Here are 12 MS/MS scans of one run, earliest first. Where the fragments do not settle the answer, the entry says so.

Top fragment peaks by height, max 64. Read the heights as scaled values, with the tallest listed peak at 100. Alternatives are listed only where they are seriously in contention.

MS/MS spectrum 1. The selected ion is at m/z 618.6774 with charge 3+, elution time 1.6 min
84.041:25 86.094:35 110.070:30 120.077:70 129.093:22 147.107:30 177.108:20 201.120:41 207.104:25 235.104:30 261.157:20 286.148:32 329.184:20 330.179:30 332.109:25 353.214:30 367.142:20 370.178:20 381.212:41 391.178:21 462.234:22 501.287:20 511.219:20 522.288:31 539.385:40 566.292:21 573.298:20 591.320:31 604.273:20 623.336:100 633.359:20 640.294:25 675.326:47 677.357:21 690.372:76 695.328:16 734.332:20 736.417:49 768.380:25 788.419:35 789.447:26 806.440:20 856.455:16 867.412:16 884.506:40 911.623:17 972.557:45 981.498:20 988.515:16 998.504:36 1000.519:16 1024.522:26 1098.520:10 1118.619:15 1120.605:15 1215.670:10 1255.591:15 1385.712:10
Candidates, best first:
* KVVLVTSEDFLTDFLK, fairly high, 90%
Modified residues: none
Formula: C87H140N18O26
Annotation: 86.09 -> L/I immonium, 332.11 -> internal SED, 522.29 -> y4+, 539.39 -> b5+, 623.34 -> y5+, 736.42 -> y6+, 981.50 -> y8-NH3+, 998.50 -> y8+, 1118.62 -> b10+

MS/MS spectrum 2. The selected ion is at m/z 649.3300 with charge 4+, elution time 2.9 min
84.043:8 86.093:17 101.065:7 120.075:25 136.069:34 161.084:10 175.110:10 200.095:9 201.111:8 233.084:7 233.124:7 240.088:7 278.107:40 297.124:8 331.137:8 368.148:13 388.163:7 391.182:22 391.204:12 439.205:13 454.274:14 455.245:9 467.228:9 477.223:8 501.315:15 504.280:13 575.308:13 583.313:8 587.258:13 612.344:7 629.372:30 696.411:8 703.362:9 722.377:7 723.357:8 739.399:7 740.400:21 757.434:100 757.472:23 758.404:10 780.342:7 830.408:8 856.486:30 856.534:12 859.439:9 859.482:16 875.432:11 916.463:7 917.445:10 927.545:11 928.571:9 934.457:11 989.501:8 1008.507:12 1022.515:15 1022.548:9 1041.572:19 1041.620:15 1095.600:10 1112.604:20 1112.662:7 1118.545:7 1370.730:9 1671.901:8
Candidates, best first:
* YNILAQSGSFAMAQANAVQQNVLR, fairly high, 90%
Modified residues: none
Formula: C112H180N34O35S
Annotation: 84.04 -> Q-NH3 immonium, 391.20 -> b3+, 501.32 -> y4+, 504.28 -> b4+, 575.31 -> b5+, 612.34 -> y5-NH3+, 629.37 -> y5+, 740.40 -> y6-NH3+, 757.43 -> y6+, 830.41 -> b8-NH3+, 856.49 -> y7+, 916.46 -> b9-H2O+, 917.45 -> b9-NH3+, 927.55 -> y8+, 934.46 -> b9+, 1041.57 -> y9+, 1095.60 -> y10-NH3+, 1112.60 -> y10+

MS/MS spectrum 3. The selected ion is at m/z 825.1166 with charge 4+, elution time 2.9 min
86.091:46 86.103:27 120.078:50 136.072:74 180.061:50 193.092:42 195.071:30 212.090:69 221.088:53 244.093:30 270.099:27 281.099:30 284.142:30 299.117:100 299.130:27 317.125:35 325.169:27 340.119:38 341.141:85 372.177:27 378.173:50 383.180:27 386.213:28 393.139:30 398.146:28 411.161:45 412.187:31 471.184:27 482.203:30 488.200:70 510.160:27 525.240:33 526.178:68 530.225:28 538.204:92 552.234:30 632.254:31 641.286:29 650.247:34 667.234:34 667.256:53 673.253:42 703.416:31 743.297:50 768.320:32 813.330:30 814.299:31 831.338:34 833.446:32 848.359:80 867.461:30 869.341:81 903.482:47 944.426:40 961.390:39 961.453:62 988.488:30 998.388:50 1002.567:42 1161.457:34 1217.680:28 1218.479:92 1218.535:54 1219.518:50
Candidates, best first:
* QNNADFSTILNAYAPNVFVGYETTEC(+57.02)C(+57.02)AK, low, 60%
Annotation: 120.08 -> F immonium, 340.12 -> b3-NH3+, 411.16 -> b4-NH3+, 538.20 -> y4+, 667.26 -> y5+, 673.25 -> b6-NH3+, 869.34 -> y7+, 998.39 -> y8+, 1161.46 -> y9+, 1218.48 -> y10+

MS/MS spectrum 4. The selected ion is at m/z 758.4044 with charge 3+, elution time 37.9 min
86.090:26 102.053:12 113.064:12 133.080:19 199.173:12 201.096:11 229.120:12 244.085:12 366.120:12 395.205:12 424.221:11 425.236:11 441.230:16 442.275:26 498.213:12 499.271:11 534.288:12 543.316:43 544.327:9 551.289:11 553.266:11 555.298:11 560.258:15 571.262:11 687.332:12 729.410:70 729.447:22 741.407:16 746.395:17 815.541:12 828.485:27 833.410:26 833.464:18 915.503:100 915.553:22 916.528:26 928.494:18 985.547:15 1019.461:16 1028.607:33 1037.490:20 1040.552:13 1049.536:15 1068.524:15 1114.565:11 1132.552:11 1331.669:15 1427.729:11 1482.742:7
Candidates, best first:
* LPSKEELMGM(+15.99)LLSVWTAPVR, medium, 80%
* LPSKEELM(+15.99)GMLLSVWTAPVR, very low, 10%
The peaks do not settle the modification site.
Annotation under the best match: 442.28 -> y4+, 543.32 -> y5+, 729.41 -> y6+, 828.49 -> y7+, 915.50 -> y8+, 928.49 -> b8+, 1028.61 -> y9+, 1132.55 -> b10+, 1427.73 -> b13-H2O+

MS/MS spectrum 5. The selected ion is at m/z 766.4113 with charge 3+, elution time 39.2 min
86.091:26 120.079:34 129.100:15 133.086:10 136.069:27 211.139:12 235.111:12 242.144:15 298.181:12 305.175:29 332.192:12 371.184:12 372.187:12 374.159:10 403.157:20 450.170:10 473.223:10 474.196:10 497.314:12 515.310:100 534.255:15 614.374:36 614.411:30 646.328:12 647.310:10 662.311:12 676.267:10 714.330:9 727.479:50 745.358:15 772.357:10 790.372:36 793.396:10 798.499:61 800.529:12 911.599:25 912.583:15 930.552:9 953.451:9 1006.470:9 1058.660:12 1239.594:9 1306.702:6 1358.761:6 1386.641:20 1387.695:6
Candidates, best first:
* LQEYQQYASQFLALVPLSAK, fairly high, 90%
Modified residues: none
Formula: C107H165N25O31
Annotation: 120.08 -> F immonium, 497.31 -> y5-H2O+, 515.31 -> y5+, 534.26 -> b4+, 662.31 -> b5+, 727.48 -> y7+, 772.36 -> b6-H2O+, 790.37 -> b6+, 798.50 -> y8+, 911.60 -> y9+, 953.45 -> b7+, 1006.47 -> b8-H2O+, 1058.66 -> y10+, 1386.64 -> b11+

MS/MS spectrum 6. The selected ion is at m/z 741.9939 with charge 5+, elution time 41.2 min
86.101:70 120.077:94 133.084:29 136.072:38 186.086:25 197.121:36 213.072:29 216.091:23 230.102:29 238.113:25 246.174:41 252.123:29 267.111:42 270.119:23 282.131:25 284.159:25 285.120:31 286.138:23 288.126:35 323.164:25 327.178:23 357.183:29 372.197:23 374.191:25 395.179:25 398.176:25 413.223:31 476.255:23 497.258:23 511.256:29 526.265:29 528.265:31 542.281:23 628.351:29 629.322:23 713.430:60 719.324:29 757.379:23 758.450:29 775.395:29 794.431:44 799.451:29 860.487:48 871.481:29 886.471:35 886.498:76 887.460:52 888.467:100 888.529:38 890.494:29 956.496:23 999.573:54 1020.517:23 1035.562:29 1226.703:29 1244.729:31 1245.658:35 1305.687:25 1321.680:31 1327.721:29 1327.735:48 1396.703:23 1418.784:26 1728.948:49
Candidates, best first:
* ERTTIGLFFGAQIAGQTWSTNVTNLLSGQRPDVK, low, 60%
Annotation: 799.45 -> y7+, 886.47 -> y8+, 887.46 -> b17-H2O++, 999.57 -> y9+, 1226.70 -> y11+, 1321.68 -> b12+, 1327.74 -> y12+, 1728.95 -> y16+

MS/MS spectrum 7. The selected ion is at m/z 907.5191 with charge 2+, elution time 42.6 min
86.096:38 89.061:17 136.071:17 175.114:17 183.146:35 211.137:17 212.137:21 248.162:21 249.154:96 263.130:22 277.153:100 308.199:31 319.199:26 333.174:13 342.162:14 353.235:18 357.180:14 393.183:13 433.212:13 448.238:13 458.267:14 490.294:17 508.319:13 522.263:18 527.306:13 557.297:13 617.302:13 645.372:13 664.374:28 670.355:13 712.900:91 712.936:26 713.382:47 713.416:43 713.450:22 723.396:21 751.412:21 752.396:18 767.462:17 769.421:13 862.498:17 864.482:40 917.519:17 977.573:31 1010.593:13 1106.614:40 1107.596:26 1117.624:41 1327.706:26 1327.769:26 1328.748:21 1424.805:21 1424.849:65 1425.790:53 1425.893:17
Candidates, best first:
* YILPPLSLNEILEATK, fairly high, 90%
Modified residues: none
Formula: C85H140N18O25
Annotation: 86.10 -> L/I immonium, 248.16 -> y2+, 277.15 -> b2+, 308.20 -> internal LPP, 319.20 -> y3+, 357.18 -> internal LNE, 448.24 -> y4+, 508.32 -> internal PPLSL, 664.37 -> y12++, 712.90 -> y13++, 1117.62 -> y10+, 1327.77 -> y12+, 1424.81 -> y13+

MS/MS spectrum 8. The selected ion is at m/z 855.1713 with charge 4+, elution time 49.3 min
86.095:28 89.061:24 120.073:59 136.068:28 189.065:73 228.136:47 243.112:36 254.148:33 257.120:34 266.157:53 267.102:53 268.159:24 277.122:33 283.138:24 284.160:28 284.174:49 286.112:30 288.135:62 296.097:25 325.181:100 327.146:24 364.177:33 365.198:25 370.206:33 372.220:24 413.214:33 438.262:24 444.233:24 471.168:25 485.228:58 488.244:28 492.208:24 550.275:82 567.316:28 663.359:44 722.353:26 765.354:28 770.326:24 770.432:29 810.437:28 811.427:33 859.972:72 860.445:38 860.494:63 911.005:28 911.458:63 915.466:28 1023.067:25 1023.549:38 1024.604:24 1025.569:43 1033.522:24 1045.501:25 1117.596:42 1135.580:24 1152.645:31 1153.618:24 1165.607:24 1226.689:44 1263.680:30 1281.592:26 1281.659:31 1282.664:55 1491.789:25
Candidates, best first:
* GMVLGQALDC(+57.02)YFENTPLNLEQLTFLHEHK, fairly high, 90%
Modified residues: carbamidomethylation on C10
Formula: C153H233N39O46S2
Annotation: 86.10 -> L/I immonium, 284.17 -> y2+, 288.14 -> b3+, 413.21 -> y3+, 471.17 -> internal C(+57.02)YF, 492.21 -> internal FENT, 550.28 -> y4+, 567.32 -> internal PLNLE, 663.36 -> y5+, 770.43 -> b8+, 810.44 -> y6+, 811.43 -> y13++, 859.97 -> y14++, 911.46 -> y7+, 1045.50 -> b10+, 1135.58 -> y9-NH3+, 1281.66 -> y10+

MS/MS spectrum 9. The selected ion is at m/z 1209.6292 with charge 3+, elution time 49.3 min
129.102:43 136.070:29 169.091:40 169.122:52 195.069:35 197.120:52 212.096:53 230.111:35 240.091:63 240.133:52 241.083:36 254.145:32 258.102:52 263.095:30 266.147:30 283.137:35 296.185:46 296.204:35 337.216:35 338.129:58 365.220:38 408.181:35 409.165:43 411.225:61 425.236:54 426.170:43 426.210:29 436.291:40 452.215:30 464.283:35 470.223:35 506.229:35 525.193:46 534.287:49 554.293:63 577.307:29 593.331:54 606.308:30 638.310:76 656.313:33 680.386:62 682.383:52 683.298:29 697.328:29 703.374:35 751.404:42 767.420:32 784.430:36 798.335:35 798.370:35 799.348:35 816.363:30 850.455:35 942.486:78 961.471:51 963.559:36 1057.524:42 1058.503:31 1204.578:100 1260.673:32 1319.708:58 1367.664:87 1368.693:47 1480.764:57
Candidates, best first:
* QEPAPVVEEKPAIESGTIIASIYFDFDKYEIK, low, 60%
Annotation: 129.10 -> y1-H2O+, 230.11 -> a2+, 241.08 -> b2-NH3+, 338.13 -> b3-NH3+, 365.22 -> internal PAPV, 408.18 -> b4-H2O+, 409.17 -> b4-NH3+, 411.23 -> internal PAIE, 426.17 -> internal YFD, 506.23 -> b5-NH3+, 534.29 -> y4-H2O+, 554.29 -> b10++, 593.33 -> internal PAPVVE, 680.39 -> y5+, 682.38 -> internal PVVEEK, 703.37 -> b7-H2O+, 942.49 -> y7+, 961.47 -> b9-H2O+, 1057.52 -> y8+, 1204.58 -> y9+, 1260.67 -> y22++, 1367.66 -> y10+, 1480.76 -> y11+

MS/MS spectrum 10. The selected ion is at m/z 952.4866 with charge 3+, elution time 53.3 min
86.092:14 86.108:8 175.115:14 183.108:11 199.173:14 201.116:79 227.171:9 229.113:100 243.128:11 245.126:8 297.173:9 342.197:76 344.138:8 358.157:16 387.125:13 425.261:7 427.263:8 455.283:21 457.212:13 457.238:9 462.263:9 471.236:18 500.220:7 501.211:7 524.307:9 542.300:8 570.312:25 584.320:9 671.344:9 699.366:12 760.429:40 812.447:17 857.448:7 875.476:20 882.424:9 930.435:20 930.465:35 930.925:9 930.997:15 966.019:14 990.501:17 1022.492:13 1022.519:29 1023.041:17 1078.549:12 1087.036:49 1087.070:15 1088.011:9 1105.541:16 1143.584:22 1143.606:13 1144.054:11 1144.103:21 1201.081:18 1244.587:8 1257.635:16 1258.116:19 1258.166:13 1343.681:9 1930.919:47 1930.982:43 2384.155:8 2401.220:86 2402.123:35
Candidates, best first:
* DLLLDIEIAPC(+57.02)EIVRDDDNLALSSR, fairly high, 90%
Modified residues: carbamidomethylation on C11
Formula: C121H203N33O44S
Annotation: 245.13 -> y2-NH3+, 342.20 -> b3+, 358.16 -> internal DIE, 455.28 -> b4+, 462.26 -> y4+, 500.22 -> internal PC(+57.02)EI, 570.31 -> b5+, 760.43 -> y7+, 812.45 -> b7+, 857.45 -> y8-H2O+, 930.44 -> y16++, 990.50 -> y9+, 1022.52 -> y18++, 1087.04 -> y19++, 1105.54 -> b19++, 1143.58 -> y20++, 1201.08 -> y21++, 1244.59 -> y11-NH3+, 1257.64 -> y22++, 1343.68 -> y12-NH3+, 1930.92 -> y17+, 2384.16 -> y21-NH3+

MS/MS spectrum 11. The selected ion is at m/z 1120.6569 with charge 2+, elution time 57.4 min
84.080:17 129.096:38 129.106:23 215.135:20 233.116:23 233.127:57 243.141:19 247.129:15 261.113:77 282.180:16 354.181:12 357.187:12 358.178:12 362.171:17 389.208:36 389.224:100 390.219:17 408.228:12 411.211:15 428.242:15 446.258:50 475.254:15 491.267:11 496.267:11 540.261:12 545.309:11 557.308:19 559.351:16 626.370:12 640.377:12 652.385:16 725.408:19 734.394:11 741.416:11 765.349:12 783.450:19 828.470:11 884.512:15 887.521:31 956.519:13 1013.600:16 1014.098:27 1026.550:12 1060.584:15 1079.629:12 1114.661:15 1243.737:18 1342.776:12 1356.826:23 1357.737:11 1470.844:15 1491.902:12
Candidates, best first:
* ITPYKPAILENLSQLLGLEK, fairly high, 90%
Modified residues: none
Formula: C104H174N24O30
Annotation: 84.08 -> K-NH3 immonium, 215.14 -> b2+, 428.24 -> y4-H2O+, 446.26 -> y4+, 475.25 -> b4+, 559.35 -> y5+, 783.45 -> y7-NH3+, 884.51 -> b8+, 887.52 -> y8+, 1013.60 -> y18++, 1014.10 -> y18++ iso1, 1114.66 -> y10+

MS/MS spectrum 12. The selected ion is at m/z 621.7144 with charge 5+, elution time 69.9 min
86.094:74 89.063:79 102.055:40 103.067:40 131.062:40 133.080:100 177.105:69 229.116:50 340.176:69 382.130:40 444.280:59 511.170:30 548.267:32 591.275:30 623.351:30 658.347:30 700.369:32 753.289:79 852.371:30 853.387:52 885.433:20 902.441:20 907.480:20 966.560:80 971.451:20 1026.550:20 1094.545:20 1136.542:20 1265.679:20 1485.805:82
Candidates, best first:
* EHDELEVIDTPLEVDLEIAHLAYIEAK, low, 60%
Annotation: 86.09 -> L/I immonium, 102.06 -> a1+, 382.13 -> b3+, 511.17 -> b4+, 591.28 -> b10++, 623.35 -> y5+, 852.37 -> b7+, 1485.81 -> y13+

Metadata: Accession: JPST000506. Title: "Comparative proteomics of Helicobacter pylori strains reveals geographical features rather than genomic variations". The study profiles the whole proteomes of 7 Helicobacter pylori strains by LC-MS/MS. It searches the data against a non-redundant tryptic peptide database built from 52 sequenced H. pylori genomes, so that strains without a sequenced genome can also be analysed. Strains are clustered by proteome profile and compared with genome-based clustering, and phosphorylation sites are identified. Protease for the digest: trypsin.